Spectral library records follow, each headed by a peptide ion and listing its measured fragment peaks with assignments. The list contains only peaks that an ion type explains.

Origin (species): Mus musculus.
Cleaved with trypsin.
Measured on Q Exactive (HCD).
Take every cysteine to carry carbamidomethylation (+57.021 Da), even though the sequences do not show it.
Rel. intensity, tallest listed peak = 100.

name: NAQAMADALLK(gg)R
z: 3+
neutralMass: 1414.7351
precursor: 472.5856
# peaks
mass=101.071;height=32 "Q immonium"
mass=104.053;height=16 "M immonium"
mass=112.087;height=5 "R-NH3 immonium"
mass=158.092;height=49 "a2+"
mass=169.061;height=4 "b2-NH3+"
mass=175.119;height=52 "y1+"
mass=186.087;height=28 "b2+"
mass=258.109;height=5 "internal ADA"
mass=271.141;height=7 "internal AQA"
mass=274.120;height=6 "internal AMA"
mass=314.145;height=19 "b3+"
mass=318.111;height=5 "internal MAD"
mass=322.216;height=10 "y4++"
mass=385.182;height=12 "b4+"
mass=400.232;height=5 "y2-NH3+"
mass=417.256;height=50 "y2+"
mass=499.194;height=6 "b5-NH3+"
mass=530.341;height=100 "y3+"
mass=570.228;height=5 "b6-NH3+"
mass=606.826;height=19 "y10-H2O++"
mass=643.426;height=45 "y4+"
mass=714.462;height=31 "y5+"
mass=829.485;height=34 "y6+"
mass=900.522;height=28 "y7+"
Match probability: 99%

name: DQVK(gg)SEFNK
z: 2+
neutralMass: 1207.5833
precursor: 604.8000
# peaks
mass=84.045;height=5 "E-H2O immonium"
mass=84.081;height=57 "K-NH3 immonium"
mass=88.040;height=6 "a1+"
mass=120.081;height=8 "F immonium"
mass=129.103;height=30 "y1-H2O+"
mass=130.087;height=5 "y1-NH3+"
mass=147.113;height=21 "y1+"
mass=216.099;height=7 "a2+"
mass=227.066;height=19 "b2-NH3+"
mass=244.093;height=100 "b2+"
mass=261.156;height=17 "y2+"
mass=408.224;height=8 "y3+"
mass=483.253;height=7 "y7++"
mass=537.270;height=6 "y4+"
mass=538.773;height=16 "y8-NH3++"
mass=624.300;height=49 "y5+"
mass=849.418;height=6 "y6-NH3+"
mass=866.439;height=58 "y6+"
mass=965.505;height=34 "y7+"
Match probability: 99%

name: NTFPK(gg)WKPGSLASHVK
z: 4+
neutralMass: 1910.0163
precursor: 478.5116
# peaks
mass=147.112;height=32 "y1+"
mass=155.081;height=4 "internal PG"
mass=159.091;height=9 "W immonium"
mass=188.103;height=35 "a2+"
mass=198.087;height=12 "b2-H2O+"
mass=201.123;height=18 "internal SL"
mass=216.097;height=32 "b2+"
mass=221.128;height=32 "internal TF-CO"
mass=225.098;height=11 "internal SH"
mass=231.113;height=10 "internal TF-H2O"
mass=237.133;height=9 "internal HV"
mass=242.111;height=6 "internal PGS"
mass=246.180;height=18 "y2+"
mass=249.122;height=3 "internal TF"
mass=296.136;height=10 "internal ASH"
mass=315.182;height=7 "internal WK"
mass=324.165;height=7 "internal SHV"
mass=340.197;height=15 "internal PK(gg)"
mass=345.154;height=15 "b3-H2O+"
mass=370.207;height=4 "internal KPGS"
mass=383.239;height=10 "y3+"
mass=395.204;height=4 "internal ASHV"
mass=439.241;height=8 "y9-H2O++"
mass=448.251;height=36 "y9++"
mass=470.273;height=30 "y4+"
mass=474.251;height=7 "precursor-NH3++++"
mass=487.266;height=10 "internal FPK(gg)"
mass=516.959;height=100 "y13+++"
mass=523.288;height=7 "y5-H2O+"
mass=526.278;height=12 "internal PK(gg)W"
mass=541.308;height=44 "y5+"
mass=565.984;height=28 "y14+++"
mass=605.339;height=4 "y11++"
mass=654.375;height=15 "internal PK(gg)WK"
mass=673.348;height=4 "internal FPK(gg)W"
mass=726.405;height=15 "y12++"
mass=741.421;height=10 "y7+"
mass=774.934;height=30 "y13++"
mass=798.452;height=18 "y8+"
mass=895.493;height=43 "y9+"
Match probability: 95%